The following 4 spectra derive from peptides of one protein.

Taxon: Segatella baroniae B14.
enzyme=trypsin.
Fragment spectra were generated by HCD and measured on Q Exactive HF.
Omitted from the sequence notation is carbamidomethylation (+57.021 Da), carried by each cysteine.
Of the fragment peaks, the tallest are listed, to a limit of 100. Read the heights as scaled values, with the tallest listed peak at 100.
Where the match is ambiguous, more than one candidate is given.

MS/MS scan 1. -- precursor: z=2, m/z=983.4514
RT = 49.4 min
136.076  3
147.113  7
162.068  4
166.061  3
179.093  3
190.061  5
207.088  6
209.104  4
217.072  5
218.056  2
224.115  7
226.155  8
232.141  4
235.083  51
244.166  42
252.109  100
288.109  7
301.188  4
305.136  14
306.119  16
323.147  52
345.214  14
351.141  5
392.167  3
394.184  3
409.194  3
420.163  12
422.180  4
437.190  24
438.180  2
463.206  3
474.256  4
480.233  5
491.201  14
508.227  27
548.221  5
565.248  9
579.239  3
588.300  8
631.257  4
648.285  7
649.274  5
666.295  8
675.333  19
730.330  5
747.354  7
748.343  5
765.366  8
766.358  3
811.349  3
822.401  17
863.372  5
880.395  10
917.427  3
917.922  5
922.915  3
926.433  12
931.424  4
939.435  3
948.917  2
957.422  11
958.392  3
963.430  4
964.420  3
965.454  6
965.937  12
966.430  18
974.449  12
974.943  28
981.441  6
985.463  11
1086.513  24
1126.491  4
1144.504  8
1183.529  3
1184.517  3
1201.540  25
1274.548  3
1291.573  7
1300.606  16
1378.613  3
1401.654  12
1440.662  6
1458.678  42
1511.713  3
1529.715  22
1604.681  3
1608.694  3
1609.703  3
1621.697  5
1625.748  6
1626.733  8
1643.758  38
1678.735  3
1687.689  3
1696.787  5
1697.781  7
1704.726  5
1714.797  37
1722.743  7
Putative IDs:
1) NHANAGTVDTYFSNETPK: confident, 99%
Ions assigned: 252.109 b2; 323.147 b3; 235.083 b2-NH3; 1458.678 y13; 244.166 y2; 1643.758 y15; 1714.797 y16; 974.943 p-NH3^2+; 508.227 b5; 1201.540 y10; 1086.513 y9; 437.190 b4; 1529.715 y14; 675.333 y6; 822.401 y7; 1300.606 y11; 306.119 b3-NH3; 305.136 b3-H2O; 491.201 b5-NH3; 345.214 y3; 1401.654 y12; 420.163 b4-NH3; 974.449 p-H2O^2+; 926.433 y17^2+; 985.463 y8; 880.395 b9; 565.248 b6; 1144.504 b11; 765.366 b8; 1626.733 y15-NH3; 226.155 y2-H2O; 588.300 y5; 666.295 b7; 747.354 b8-H2O; 224.115 a2; 648.285 b7-H2O; 1291.573 b12; 1697.781 y16-NH3; 147.113 y1; 1722.743 b16; 1440.662 y13-H2O; 981.441 b10; 1625.748 y15-H2O; 1704.726 b16-H2O; 748.343 b8-NH3; 480.233 a5; 548.221 b6-NH3; 649.274 b7-NH3; 917.922 y17-NH3^2+; 1696.787 y16-H2O; 1621.697 b15; 863.372 b9-NH3; 1126.491 b11-H2O; 474.256 y4; 209.104 internal HA; 963.430 b10-H2O; 409.194 a4; 811.349 b15^2+; 917.427 y17-H2O^2+; 1274.548 b12-NH3; 964.420 b10-NH3; 1511.713 y14-H2O; 1378.613 b13; 394.184 internal HANA; 1184.517 y10-NH3; 1183.529 y10-H2O; 136.076 Y immonium

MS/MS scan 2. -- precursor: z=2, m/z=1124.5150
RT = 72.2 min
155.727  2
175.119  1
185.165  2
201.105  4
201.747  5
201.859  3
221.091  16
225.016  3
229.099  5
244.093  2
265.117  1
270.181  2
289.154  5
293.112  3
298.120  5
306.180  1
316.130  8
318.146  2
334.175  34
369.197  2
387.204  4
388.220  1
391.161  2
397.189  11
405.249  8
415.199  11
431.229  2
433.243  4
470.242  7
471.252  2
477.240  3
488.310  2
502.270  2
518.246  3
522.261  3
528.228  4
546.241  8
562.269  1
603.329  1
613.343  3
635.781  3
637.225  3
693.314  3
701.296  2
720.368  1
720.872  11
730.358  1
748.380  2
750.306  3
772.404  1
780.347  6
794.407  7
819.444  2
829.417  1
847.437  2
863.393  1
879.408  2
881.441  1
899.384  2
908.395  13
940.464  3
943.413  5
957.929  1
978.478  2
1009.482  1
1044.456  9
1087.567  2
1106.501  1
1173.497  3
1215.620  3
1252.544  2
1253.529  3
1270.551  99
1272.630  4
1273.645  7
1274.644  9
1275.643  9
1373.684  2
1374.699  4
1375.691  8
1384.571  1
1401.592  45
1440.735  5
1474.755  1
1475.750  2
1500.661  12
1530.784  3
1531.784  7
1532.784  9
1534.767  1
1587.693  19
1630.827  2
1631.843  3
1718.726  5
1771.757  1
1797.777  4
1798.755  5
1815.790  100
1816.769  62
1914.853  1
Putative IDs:
1) YGLVPMSVMPETYSSENTSR: confident, 99%
Ions assigned: 1815.790 y16; 1270.551 y11; 1401.592 y12; 334.175 b3; 1587.693 y14; 221.091 b2; 908.395 y16^2+; 1500.661 y13; 415.199 internal VPMS; 1044.456 y9; 405.249 a4; 316.130 internal PMS; 546.241 internal PMSVM; 780.347 y7; 229.099 internal PM; 1718.726 y15; 298.120 internal PMS-H2O; 1798.755 y16-NH3; 943.413 y8; 201.105 internal PM-CO; 1797.777 y16-H2O; 433.243 b4; 1173.497 y10; 635.781 y11^2+; 1253.529 y11-NH3; 477.240 y4; 693.314 y6; 1252.544 y11-H2O; 701.296 y12^2+; 978.478 b9; 847.437 b8; 899.384 y16-H2O^2+; 318.146 internal MSV; 244.093 internal EN; 270.181 internal GLV; 819.444 a8; 730.358 b7-H2O; 175.119 y1; 1384.571 y12-NH3; 1914.853 y17; 957.929 y17^2+; 265.117 internal TY; 306.180 a3; 829.417 b8-H2O

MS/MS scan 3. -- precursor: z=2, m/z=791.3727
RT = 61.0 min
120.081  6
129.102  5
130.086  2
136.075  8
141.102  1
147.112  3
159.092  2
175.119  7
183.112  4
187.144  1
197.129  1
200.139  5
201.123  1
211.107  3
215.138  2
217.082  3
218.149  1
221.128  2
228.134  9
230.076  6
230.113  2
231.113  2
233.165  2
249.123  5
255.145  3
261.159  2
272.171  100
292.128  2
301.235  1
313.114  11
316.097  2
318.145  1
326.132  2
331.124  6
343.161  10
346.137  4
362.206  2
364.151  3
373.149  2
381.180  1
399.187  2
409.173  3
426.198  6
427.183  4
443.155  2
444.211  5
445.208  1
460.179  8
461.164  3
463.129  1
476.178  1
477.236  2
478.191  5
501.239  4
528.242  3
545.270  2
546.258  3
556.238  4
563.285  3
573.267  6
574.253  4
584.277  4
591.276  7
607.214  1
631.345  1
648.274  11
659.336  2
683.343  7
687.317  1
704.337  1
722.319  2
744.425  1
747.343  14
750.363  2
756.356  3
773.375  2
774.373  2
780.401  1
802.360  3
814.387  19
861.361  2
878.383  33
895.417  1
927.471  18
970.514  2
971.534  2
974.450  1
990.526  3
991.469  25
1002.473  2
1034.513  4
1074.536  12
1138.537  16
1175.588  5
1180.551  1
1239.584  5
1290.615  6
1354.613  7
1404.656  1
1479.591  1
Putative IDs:
1) INDTFIMVM[Oxidation]NDPR: confident, 99%
Ions assigned: 272.171 y2; 878.383 y7; 991.469 y8; 814.387 y7-CH4SO; 927.471 y8-CH4SO; 1138.537 y9; 747.343 y6; 1074.536 y9-CH4SO; 313.114 internal NDT-H2O; 648.274 y5; 343.161 b3; 228.134 b2; 1354.613 y11; 591.276 b5; 683.343 y6-CH4SO; 175.119 y1; 426.198 b4-H2O; 120.081 F immonium; 230.076 internal ND; 331.124 internal NDT; 1290.615 y11-CH4SO; 573.267 b5-H2O; 200.139 a2; 1175.588 y10-CH4SO; 478.191 internal NDTF; 249.123 internal TF; 444.211 b4; 1239.584 y10; 346.137 internal DTF-H2O; 574.253 b5-NH3; 584.277 y5-CH4SO; 427.183 b4-NH3; 501.239 y4; 217.082 internal DT; 563.285 a5; 255.145 y2-NH3; 211.107 b2-NH3; 364.151 internal DTF; 362.206 internal TFI; 221.128 internal TF-CO; 261.159 internal FI; 233.165 internal FI-CO; 231.113 internal TF-H2O; 861.361 y7-NH3; 326.132 b3-NH3; 477.236 internal DTFI; 1404.656 y12-CH4SO; 476.178 internal VM[Oxidation]ND; 974.450 y8-NH3

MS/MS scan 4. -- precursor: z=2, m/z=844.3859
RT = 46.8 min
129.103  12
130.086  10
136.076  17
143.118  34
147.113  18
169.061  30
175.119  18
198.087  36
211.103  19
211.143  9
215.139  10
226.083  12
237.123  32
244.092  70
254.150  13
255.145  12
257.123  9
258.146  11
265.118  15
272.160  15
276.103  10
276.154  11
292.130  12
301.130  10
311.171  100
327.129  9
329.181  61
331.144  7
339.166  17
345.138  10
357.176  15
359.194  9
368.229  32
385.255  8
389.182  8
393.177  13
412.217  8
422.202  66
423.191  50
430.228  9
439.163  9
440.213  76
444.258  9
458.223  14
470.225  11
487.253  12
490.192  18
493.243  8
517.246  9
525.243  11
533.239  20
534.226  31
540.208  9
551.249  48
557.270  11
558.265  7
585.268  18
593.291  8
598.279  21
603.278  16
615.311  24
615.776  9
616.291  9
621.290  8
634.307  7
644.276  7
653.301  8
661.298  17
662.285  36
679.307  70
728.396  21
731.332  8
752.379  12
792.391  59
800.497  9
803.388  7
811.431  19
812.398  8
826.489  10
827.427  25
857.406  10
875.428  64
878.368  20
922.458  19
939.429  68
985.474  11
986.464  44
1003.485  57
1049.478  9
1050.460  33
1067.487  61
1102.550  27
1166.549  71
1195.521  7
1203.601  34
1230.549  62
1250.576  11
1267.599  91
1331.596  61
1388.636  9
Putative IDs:
1) EGGITYQM[Oxidation]IQQM[Oxidation]EK: confident, 99%
Ions assigned: 1267.599 y10-CH4SO; 440.213 b5-H2O; 1166.549 y9-CH4SO; 679.307 y5; 244.092 b3; 939.429 y7; 875.428 y7-CH4SO; 1230.549 y9; 329.181 a4; 1067.487 y8; 1331.596 y10; 792.391 y6; 1003.485 y8-CH4SO; 423.191 y3; 551.249 y4; 662.285 y5-NH3; 1050.460 y8-NH3; 237.123 internal TY-CO; 534.226 y4-NH3; 169.061 b2-H2O; 615.311 y5-CH4SO; 728.396 y6-CH4SO; 533.239 y4-H2O; 878.368 b8-H2O; 147.113 y1; 661.298 y5-H2O; 136.076 Y immonium; 339.166 b4-H2O; 603.278 b6-H2O; 357.176 b4; 272.160 internal GIT; 265.118 internal TY; 458.223 b5; 393.177 internal TYQ; 254.150 internal GIT-H2O; 292.130 internal YQ; 226.083 b3-H2O; 487.253 y4-CH4SO; 129.103 y1-H2O; 525.243 y8-H2O^2+; 258.146 y2-H2O; 276.154 y2; 276.103 internal QM[Oxidation]; 215.139 internal IT; 130.086 y1-NH3; 615.776 y9^2+; 257.123 internal QQ; 540.208 internal TYQM[Oxidation]; 517.246 internal QM[Oxidation]IQ; 1049.478 y8-H2O; 439.163 internal YQM[Oxidation]; 430.228 a5; 359.194 y3-CH4SO; 731.332 b7-H2O; 593.291 a6; 389.182 internal QM[Oxidation]I; 621.290 b6

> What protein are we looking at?
Aminopeptidase (pepC, D8DUW6).

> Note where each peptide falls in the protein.
EGGITYQMIQQMEK (24-37), NHANAGTVDTYFSNETPK (63-80), YGLVPMSVMPETYSSENTSR (175-194), INDTFIMVMNDPR (281-293).

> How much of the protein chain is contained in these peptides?
14% of the sequence (65 out of 468 residues).